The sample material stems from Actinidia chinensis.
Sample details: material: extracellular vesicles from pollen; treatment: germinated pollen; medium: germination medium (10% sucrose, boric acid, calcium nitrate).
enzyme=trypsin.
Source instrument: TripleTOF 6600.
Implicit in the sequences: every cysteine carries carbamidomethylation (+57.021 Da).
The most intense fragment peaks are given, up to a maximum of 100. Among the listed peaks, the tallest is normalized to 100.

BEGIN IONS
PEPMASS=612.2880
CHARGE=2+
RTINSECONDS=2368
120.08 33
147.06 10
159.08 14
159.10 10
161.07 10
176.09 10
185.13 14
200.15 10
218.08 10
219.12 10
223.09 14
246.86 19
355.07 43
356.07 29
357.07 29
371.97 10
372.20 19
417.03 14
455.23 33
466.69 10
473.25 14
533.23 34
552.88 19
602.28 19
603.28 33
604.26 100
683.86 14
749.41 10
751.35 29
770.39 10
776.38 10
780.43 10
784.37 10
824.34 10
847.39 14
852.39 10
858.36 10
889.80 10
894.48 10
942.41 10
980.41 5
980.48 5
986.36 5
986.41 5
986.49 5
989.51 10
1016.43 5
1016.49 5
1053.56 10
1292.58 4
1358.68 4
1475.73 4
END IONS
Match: (pyro)-QLFTFADENR - 0.90
Modified residues: cyclisation to pyroglutamate on the N-terminus; Molecular formula: C55H78N14O18; Calculated monoisotopic mass: 1222.5619 Da; Explained intensity: 38%; Cleavages seen: 4 of 9; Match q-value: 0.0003; Precursor neutral mass: 1222.561 Da; Residues the ladder does not order: Q1-F3, D7-R10
Peak labels: 533.23 is y4, 604.26 is y5, 751.35 is y6, 852.39 is y7, 372.20 is b3, 473.25 is b4, 455.23 is b4-H2O, 603.28 is precursor-H2O++, 120.08 is immonium F